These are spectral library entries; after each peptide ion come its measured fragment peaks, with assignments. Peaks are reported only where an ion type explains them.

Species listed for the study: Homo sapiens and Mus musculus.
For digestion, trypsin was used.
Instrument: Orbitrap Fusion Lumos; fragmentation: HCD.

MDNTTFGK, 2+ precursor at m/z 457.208
	147.113 / 773 = y1
	186.124 / 415 = y2-H2O
	204.134 / 1920 = y2
	216.098 / 641 = int. NT
	219.080 / 1552 = a2
	230.077 / 242 = int. DN
	247.075 / 2102 = b2
	306.145 / 228 = int. TFG
	313.115 / 396 = int. DNT-H2O
	331.125 / 222 = int. DNT
	351.203 / 2696 = y3
	361.118 / 332 = b3
	432.173 / 295 = int. DNTT
	434.239 / 158 = y4-H2O
	452.251 / 1917 = y4
	535.288 / 240 = y5-H2O
	553.298 / 1681 = y5
	649.330 / 478 = y6-H2O
	650.315 / 1092 = y6-NH3
	667.341 / 5040 = y6
	764.356 / 901 = y7-H2O
	765.342 / 1519 = y7-NH3
	782.367 / 10000 = y7
Confidence: 0.99

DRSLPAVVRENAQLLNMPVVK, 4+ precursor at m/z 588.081
	147.113 / 523 = y1
	169.133 / 263 = int. PV-CO
	197.128 / 464 = int. PV
	218.096 / 149 = int. NM-CO
	228.134 / 297 = int. LN
	246.091 / 135 = int. NM
	246.181 / 616 = y2
	285.156 / 241 = b5^2
	296.197 / 469 = int. PVV
	320.675 / 198 = b6^2
	328.169 / 145 = int. MPV
	341.218 / 113 = int. LLN
	343.143 / 143 = int. NMP
	370.209 / 364 = b7^2
	400.739 / 226 = y7^2
	413.226 / 218 = b11^3
	427.236 / 117 = int. MPVV
	436.906 / 615 = b12^3
	442.212 / 208 = int. NMPV
	442.303 / 3047 = y4
	472.252 / 932 = b4
	497.794 / 167 = b9^2
	499.263 / 110 = int. VREN
	517.287 / 220 = b14^3
	562.315 / 295 = b10^2
	573.343 / 1202 = y5
	619.336 / 2241 = b11^2
	636.677 / 170 = b17^3
	637.010 / 218 = b17^3 isotope
	640.341 / 1549 = b6
	646.345 / 170 = b12-NH3^2
	654.855 / 4033 = b12^2
	669.367 / 137 = y12-H2O^2
	670.360 / 601 = y6-NH3
	687.386 / 6104 = y6
	710.373 / 453 = b13-NH3^2
	718.884 / 10000 = b13^2
	739.409 / 459 = b7
	766.913 / 646 = b14-NH3^2
	775.426 / 5605 = b14^2
	783.444 / 248 = y7-NH3
	800.470 / 3459 = y7
	805.955 / 161 = y14^2
	806.457 / 235 = y14^2 isotope
	823.453 / 165 = b15-NH3^2
	831.966 / 549 = b15^2
	855.489 / 145 = y15^2
	880.476 / 199 = b16-NH3^2
	888.989 / 591 = b16^2
	889.490 / 775 = b16^2 isotope
	896.527 / 118 = y8-NH3
	913.553 / 1830 = y8
	954.509 / 181 = b17^2
	955.010 / 250 = b17^2 isotope
Confidence: 0.99